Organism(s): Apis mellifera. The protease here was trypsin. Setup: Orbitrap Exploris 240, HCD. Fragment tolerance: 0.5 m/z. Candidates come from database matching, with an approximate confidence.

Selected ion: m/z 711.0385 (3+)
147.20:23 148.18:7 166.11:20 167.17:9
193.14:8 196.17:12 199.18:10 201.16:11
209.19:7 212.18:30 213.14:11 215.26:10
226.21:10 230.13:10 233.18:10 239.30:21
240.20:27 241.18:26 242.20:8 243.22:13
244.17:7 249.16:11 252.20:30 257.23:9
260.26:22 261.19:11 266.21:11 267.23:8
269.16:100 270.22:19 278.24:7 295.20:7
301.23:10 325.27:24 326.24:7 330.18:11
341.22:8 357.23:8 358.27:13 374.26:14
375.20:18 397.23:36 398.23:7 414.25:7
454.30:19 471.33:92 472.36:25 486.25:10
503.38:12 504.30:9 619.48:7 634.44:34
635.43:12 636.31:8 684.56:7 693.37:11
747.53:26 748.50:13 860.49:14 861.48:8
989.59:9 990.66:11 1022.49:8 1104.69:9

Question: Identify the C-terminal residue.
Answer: Lysine [K].

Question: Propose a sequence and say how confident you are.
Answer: MHQKPYNKDEIIYPNLK
Certainty: very high

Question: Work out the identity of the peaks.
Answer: 147.20 [y_1], 199.18 [b_3(2+)], 243.22 [y_2-17], 260.26 [y_2], 269.16 [b_2], 357.23 [y_3-17], 374.26 [y_3], 397.23 [b_3], 398.23 [b_3 M+1], 454.30 [y_4-17], 471.33 [y_4], 472.36 [y_4 M+1], 634.44 [y_5], 635.43 [y_5 M+1], 747.53 [y_6], 748.50 [y_6 M+1], 860.49 [y_7], 861.48 [y_7 M+1], 989.59 [y_8], 1104.69 [y_9]

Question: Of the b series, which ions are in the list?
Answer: b2 and b3.

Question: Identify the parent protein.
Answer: Hexamerin 70a (Hex70a, A0A8U0WQF3), residues 434 to 450.